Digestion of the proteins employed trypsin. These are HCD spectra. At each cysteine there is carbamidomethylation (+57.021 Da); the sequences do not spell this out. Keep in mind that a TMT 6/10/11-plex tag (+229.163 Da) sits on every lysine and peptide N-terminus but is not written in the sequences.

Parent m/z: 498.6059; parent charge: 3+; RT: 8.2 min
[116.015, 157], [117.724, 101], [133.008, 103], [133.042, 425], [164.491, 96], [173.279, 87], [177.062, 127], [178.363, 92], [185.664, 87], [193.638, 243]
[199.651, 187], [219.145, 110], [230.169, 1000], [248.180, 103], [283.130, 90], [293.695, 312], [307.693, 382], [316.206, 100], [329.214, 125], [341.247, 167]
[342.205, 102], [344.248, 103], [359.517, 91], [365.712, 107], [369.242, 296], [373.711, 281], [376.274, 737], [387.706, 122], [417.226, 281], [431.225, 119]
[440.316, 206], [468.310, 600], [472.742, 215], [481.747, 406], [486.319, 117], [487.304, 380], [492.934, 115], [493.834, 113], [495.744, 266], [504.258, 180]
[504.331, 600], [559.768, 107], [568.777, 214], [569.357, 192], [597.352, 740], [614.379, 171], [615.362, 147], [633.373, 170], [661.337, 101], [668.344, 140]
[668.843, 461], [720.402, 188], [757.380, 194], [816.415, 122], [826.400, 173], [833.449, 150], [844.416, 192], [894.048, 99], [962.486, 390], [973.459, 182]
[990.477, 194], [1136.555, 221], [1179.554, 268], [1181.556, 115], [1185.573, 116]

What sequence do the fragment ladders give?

Taking the precursor at m/z 498.6059 with its charge of 3+, we get a neutral mass of 1492.796 Da.

y series (read from the C-terminus; start 19.018, water plus a proton):
y1 376.274: +357.256 = K(+229.16)
y2 504.331: +128.057 = Q
y3 633.373: +129.042 = E
y4 720.402: +87.029 = S
Whole peptide (MH+) minus the last y ion: 773.40 = a gap, left open

b series (read from the N-terminus; start 1.007, a proton):
b ion 614.379: +613.372 = a gap, left open
b ion 990.477: +376.098 = a gap, left open
Remaining mass between the last b ion and MH+ - H2O: 485.32 = a gap that fits K(+229.16) + Q (order open)

The complement of y 720.402 lies 160.03 from b 614.379: C(+57.02)

From these steps alone: [gap 613.372]CSEQK.

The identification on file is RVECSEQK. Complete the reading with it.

613.372: [TMT6plex]-RVE, 613.375 by calculation
Total: 1492.807 Da calculated, 1492.796 Da from the precursor.

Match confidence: 99%
Peak annotations: 230.169 is whole tag, 597.352 is b3-NH3+, 376.274 is y1+, 504.331 is y2+, 468.310 is b2-NH3+, 133.042 is imm. C(cam), 962.486 is a6+, 307.693 is b3++, 487.304 is y2-NH3+, 495.744 is b6++, 193.638 is b1++, 757.380 is b4-NH3+, 990.477 is b6+, 844.416 is b5-NH3+, 720.402 is y4+, 973.459 is b6-NH3+, 614.379 is b3+, 633.373 is y3+, 615.362 is y3-H2O+, 387.706 is b4++, 431.225 is b5++, 486.319 is y2-H2O+, 492.934 is precursor-NH3+++, 559.768 is b7++